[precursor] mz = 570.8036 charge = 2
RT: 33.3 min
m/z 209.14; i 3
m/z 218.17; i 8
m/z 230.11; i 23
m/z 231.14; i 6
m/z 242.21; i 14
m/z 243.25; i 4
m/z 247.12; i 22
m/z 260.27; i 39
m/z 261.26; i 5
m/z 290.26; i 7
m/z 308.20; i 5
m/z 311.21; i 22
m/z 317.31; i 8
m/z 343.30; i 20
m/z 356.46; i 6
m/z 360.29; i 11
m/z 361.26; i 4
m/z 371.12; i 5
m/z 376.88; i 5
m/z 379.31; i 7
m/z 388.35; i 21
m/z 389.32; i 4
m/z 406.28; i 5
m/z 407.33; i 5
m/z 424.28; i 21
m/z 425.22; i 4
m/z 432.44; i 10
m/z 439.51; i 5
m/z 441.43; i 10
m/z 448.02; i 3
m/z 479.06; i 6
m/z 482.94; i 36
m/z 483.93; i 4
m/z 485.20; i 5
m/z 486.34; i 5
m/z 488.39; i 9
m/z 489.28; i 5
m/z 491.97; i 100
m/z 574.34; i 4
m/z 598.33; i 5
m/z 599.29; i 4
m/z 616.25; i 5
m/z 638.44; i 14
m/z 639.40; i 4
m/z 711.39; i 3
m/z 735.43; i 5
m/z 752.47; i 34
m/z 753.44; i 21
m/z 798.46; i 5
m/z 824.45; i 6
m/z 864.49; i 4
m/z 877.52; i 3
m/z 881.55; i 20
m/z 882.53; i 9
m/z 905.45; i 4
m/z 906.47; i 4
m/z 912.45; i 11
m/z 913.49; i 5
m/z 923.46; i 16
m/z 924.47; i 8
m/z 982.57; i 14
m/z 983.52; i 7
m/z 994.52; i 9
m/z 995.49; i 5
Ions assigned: y(2) +AK at 218.17; y(3) +V at 317.31; y(4) +A at 388.35; y(6) +IH at 638.44; y(7) +N at 752.47; y(8) +E at 881.55; y(8)^2+ at 441.43; y(9) +T at 982.57; y(9)^2+ at 491.97; b(3) +SAT at 260.27; b(6) +ENI at 616.25; b(8) +HA at 824.45; b(9) +V at 923.46; b(10) +A at 994.52; y(8)-NH3 at 864.49; y(8)-H2O^2+ at 432.44; y(9)-H2O^2+ at 482.94; b(3)-H2O at 242.21; b(5)-H2O at 485.20; b(6)-H2O at 598.33; b(9)-H2O at 905.45; b(9)-NH3 at 906.47; y(6) isotope at 639.40; y(8) isotope at 882.53; b(9) isotope at 924.47; y(9) isotope at 983.52; b(10) isotope at 995.49
Best candidate: SATENIHAVAK
Probability: 99%
Lower-ranked matches: -
Molecular formula: C48H81N15O17
Mass error: -0.7 ppm
Backbone bonds with an ion: 9 of 10
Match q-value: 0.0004
Protein's organism: Bdellovibrio bacteriovorus
Residues the ladder does not order: S1-A2

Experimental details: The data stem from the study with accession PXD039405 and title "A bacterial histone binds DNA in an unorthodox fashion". Recorded for this sample: organism: Bdellovibrio bacteriovorus; material: cells; extract: sucrose gradient top fraction (soluble cytosolic proteins); method: LTQ Orbitrap Velos, CID, 120 min stepped gradient. For digestion, trypsin was used. Fragmentation mode: CID. MS2 resolution: low (0.5 m/z tolerance).